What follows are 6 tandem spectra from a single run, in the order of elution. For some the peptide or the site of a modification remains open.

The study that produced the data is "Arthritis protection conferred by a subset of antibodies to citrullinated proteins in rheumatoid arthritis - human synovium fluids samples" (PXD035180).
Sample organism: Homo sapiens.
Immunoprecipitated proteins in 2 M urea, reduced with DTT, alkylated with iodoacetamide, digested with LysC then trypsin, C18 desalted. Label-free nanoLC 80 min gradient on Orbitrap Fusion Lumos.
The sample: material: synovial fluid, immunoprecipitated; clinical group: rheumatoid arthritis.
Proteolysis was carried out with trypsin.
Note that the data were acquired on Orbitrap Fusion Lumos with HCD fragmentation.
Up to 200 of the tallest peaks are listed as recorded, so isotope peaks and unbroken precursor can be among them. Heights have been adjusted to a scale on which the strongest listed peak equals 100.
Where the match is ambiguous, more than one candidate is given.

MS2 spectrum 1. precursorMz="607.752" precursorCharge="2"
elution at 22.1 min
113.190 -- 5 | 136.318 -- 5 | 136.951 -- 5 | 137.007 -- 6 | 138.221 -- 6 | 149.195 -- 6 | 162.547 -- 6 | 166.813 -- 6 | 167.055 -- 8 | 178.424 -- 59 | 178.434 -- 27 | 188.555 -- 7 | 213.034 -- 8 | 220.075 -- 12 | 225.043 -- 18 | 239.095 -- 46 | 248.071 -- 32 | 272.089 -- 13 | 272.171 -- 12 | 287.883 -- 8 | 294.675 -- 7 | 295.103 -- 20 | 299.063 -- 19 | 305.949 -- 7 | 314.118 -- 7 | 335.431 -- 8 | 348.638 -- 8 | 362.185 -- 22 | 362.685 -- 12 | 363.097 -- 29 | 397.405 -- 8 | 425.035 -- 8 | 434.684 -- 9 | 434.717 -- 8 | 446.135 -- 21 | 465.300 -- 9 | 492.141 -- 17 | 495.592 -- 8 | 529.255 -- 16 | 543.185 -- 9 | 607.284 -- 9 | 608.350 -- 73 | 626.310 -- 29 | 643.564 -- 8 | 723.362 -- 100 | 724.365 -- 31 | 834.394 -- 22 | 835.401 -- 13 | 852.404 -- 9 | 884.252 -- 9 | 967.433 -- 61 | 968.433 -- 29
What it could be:
1) SC(+57.02)DT(+27.99)PPPC(+57.02)PR (0.90)
Explained intensity: 47%
Precursor neutral mass: 1213.489 Da
Order not fixed by the main ion series: S1-C2, P7-C8, P9-R10
Matched peaks: 272.171: y2 +PR | 529.255: y4 +PC(+57.02) | 626.310: y5 +P | 723.362: y6 +P | 362.185: y6^2 | 852.404: y7 +T(+27.99) | 967.433: y8 +D | 248.071: b2 +SC(+57.02) | 363.097: b3 +D | 492.141: b4 +T(+27.99) | 834.394: y7-H2O | 220.075: a2 | 362.685: y6^2 iso1 | 724.365: y6 iso1 | 835.401: y7-H2O iso1 | 968.433: y8 iso1

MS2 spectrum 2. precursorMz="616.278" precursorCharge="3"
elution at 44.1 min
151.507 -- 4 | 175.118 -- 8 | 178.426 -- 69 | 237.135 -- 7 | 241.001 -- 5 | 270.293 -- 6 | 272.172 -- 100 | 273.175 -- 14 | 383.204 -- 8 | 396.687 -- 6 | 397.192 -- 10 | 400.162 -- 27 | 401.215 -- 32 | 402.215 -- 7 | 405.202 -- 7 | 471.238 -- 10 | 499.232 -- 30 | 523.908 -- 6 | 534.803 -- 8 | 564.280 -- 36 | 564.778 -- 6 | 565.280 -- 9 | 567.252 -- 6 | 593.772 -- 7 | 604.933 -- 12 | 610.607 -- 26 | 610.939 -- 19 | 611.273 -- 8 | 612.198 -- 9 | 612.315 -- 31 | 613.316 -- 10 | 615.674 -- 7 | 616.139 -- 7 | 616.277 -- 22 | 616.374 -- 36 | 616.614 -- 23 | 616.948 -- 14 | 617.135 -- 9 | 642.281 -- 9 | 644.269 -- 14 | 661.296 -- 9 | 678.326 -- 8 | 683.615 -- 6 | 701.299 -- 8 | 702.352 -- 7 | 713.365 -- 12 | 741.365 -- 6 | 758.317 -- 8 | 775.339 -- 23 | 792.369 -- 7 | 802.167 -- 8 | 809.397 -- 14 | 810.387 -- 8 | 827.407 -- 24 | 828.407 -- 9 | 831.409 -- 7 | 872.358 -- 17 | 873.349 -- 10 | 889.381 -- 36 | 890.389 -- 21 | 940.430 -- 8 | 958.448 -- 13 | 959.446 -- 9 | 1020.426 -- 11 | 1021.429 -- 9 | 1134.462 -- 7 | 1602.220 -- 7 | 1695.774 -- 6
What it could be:
1) FDHVITNMNNN(-17.03)YEPR (0.55)
2) FDHVITNMN(-17.03)NNYEPR (0.10)
3) FDHVITNMNN(-17.03)NYEPR (0.10)
Precursor neutral mass: 1845.812 Da
Matched peaks for the first candidate: 175.118: y1 +R | 272.172: y2 +P | 401.215: y3 +E | 564.280: y4 +Y | 661.296: y5 +N(-17.03) | 775.339: y6 +N | 889.381: y7 +N | 1020.426: y8 +M | 1134.462: y9 +N | 567.252: y14^3 | 400.162: b3 +FDH | 499.232: b4 +V | 612.315: b5 +I | 713.365: b6 +T | 827.407: b7 +N | 958.448: b8 +M | 593.772: b10^2 +NN | 642.281: b11^2 +N(-17.03) | 383.204: y3-H2O | 644.269: y5-NH3 | 758.317: y6-NH3 | 872.358: y7-NH3 | 809.397: b7-H2O | 810.387: b7-NH3 | 405.202: b7-H2O^2 | 940.430: b8-H2O | 471.238: a4 | 610.607: precursor-NH3^3 | 616.277: precursor^3 | 237.135: int. HV | 273.175: y2 iso1 | 402.215: y3 iso1 | 565.280: y4 iso1 | 610.939: precursor-NH3^3 iso1 | 611.273: precursor-NH3^3 iso2 | 613.316: b5 iso1 | 616.614: precursor^3 iso1 | 616.948: precursor^3 iso2 | 828.407: b7 iso1 | 890.389: y7 iso1 | 959.446: b8 iso1 | 1021.429: y8 iso1

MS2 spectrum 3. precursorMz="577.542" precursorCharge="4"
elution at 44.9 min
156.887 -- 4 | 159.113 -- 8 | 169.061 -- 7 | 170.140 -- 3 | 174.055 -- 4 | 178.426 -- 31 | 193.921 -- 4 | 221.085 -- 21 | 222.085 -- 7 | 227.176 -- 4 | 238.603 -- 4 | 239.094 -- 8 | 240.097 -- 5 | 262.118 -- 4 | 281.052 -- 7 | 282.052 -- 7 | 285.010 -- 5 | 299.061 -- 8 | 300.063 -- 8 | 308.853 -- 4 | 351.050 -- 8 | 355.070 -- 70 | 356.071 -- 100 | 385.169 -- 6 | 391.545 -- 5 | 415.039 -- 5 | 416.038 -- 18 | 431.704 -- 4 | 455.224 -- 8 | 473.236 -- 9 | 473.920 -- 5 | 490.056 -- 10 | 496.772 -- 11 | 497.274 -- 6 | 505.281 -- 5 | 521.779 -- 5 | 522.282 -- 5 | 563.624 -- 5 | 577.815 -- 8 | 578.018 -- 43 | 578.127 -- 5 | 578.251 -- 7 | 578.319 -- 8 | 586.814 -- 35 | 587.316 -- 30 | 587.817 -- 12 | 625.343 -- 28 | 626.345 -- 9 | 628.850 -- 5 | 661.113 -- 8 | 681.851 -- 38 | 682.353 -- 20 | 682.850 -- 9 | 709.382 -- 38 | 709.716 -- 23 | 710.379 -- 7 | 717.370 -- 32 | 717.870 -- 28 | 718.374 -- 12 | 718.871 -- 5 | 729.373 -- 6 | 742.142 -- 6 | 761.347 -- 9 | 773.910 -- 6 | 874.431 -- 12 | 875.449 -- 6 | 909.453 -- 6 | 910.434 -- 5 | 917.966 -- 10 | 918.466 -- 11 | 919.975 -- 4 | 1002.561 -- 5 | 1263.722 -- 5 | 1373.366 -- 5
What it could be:
1) ASQSVSSNLAW(+3.99)YQQKPGQAPR (0.40)
Precursor neutral mass: 2306.139 Da
Matched peaks: 625.343: y6 | 505.281: y9^2 +QQK | 586.814: y10^2 +Y | 391.545: y10^3 | 681.851: y11^2 +W(+3.99) | 717.370: y12^2 +A | 773.910: y13^2 +L | 917.966: y16^2 +SSN | 473.236: b5 | 761.347: b8 +SSN | 874.431: b9 +L | 496.772: y9-NH3^2 | 909.453: y16-NH3^2 | 455.224: b5-H2O | 910.434: b17-NH3^2 | 497.274: y9-NH3^2 iso1 | 587.316: y10^2 iso1 | 587.817: y10^2 iso2 | 626.345: y6 iso1 | 682.353: y11^2 iso1 | 682.850: y11^2 iso2 | 717.870: y12^2 iso1 | 718.374: y12^2 iso2 | 718.871: y12^2 iso3 | 918.466: y16^2 iso1

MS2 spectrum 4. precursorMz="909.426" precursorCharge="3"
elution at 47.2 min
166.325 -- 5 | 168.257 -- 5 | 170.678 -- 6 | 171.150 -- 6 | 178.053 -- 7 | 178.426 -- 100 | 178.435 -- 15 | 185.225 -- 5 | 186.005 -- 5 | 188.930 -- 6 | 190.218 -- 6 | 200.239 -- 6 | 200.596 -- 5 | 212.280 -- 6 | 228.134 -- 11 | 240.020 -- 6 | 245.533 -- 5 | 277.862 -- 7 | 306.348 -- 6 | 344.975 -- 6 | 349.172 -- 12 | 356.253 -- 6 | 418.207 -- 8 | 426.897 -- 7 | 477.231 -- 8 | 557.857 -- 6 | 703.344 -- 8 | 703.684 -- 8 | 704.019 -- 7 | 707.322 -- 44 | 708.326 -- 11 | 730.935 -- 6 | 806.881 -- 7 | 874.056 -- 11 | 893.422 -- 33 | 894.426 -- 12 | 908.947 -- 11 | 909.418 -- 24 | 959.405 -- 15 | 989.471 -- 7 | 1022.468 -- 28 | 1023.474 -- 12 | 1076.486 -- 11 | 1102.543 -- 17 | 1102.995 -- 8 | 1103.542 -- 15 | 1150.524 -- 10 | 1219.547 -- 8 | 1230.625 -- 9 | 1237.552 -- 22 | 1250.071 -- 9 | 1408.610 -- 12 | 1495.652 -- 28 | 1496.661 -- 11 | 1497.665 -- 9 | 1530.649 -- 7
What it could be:
1) EPREPGHLEESYAQ(+0.98)QTTLEYGYK (0.35)
Precursor neutral mass: 2725.256 Da
Matched peaks: 1102.543: y9 | 1495.652: b13 | 1022.468: y17-NH3^2 | 909.418: precursor^3 | 1103.542: y9 iso1 | 1496.661: b13 iso1 | 1497.665: b13 iso2

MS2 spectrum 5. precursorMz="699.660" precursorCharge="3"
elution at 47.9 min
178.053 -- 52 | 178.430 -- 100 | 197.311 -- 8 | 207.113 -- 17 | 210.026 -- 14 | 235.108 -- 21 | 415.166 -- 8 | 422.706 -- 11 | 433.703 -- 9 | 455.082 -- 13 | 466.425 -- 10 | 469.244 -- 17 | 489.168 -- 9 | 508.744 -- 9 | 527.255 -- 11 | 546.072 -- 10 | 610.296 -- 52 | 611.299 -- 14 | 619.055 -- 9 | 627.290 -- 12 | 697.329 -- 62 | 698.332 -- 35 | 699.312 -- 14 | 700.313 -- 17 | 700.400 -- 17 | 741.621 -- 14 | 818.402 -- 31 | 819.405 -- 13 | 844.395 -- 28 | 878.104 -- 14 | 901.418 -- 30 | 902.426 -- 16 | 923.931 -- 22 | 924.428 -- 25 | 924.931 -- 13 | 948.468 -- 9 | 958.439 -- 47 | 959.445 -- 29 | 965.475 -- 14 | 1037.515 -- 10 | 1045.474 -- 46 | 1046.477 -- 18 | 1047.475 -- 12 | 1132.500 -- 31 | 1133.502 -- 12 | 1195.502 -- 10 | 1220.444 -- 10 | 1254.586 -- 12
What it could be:
1) SSSKGSLGGGFSSGGFSGGSFSR (0.90)
Explained intensity: 54%
Precursor neutral mass: 2095.958 Da
Order not fixed by the main ion series: S1-G10, G18-R23
Matched peaks: 610.296: y6 | 697.329: y7 +S | 844.395: y8 +F | 422.706: y8^2 | 901.418: y9 +G | 958.439: y10 +G | 1045.474: y11 +S | 1132.500: y12 +S | 818.402: b10 | 965.475: b11 +F | 627.290: b15^2 | 207.113: int. FS-CO | 235.108: int. FS | 611.299: y6 iso1 | 698.332: y7 iso1 | 819.405: b10 iso1 | 902.426: y9 iso1 | 959.445: y10 iso1 | 1046.477: y11 iso1 | 1047.475: y11 iso2 | 1133.502: y12 iso1

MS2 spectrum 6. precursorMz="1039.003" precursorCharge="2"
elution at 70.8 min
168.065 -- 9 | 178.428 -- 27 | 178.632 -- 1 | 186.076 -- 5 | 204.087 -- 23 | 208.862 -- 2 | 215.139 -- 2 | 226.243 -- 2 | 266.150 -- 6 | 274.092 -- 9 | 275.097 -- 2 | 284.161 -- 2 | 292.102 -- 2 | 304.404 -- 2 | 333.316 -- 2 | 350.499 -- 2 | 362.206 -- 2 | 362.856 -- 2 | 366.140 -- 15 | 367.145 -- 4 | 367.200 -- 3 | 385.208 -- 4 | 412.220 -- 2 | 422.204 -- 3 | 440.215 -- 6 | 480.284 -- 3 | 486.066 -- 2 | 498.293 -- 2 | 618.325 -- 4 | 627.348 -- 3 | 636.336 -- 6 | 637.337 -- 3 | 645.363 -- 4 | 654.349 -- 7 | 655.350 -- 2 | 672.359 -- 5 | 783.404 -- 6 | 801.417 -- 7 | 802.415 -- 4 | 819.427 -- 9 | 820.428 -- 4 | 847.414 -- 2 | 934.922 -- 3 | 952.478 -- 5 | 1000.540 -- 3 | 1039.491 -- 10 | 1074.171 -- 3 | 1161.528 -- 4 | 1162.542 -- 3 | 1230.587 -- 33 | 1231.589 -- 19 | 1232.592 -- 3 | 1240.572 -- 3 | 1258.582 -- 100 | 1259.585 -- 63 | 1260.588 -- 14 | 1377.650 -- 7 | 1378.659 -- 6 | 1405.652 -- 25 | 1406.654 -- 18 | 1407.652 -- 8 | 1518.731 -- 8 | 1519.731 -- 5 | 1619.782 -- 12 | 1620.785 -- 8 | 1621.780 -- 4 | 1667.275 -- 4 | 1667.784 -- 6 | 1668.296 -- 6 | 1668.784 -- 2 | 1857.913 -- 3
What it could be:
1) SSPSVTLFPPS(+27.99)SEELETNK (0.20)
2) SSPSVTLFPPSS(+27.99)EELETNK (0.20)
Precursor neutral mass: 2075.991 Da
Matched peaks for the first candidate: 362.206: y3 +TNK | 1161.528: y10 | 1258.582: y11 +P | 1405.652: y12 +F | 1518.731: y13 +L | 1619.782: y14 +T | 672.359: b7 | 819.427: b8 +F | 1240.572: y11-H2O | 440.215: b5-H2O | 654.349: b7-H2O | 801.417: b8-H2O | 215.139: int. TL | 266.150: int. PSV-H2O | 284.161: int. PSV | 385.208: int. PSVT | 498.293: int. PSVTL | 645.363: int. PSVTLF | 655.350: b7-H2O iso1 | 802.415: b8-H2O iso1 | 820.428: b8 iso1 | 1259.585: y11 iso1 | 1260.588: y11 iso2 | 1406.654: y12 iso1 | 1407.652: y12 iso2 | 1519.731: y13 iso1 | 1620.785: y14 iso1 | 1621.780: y14 iso2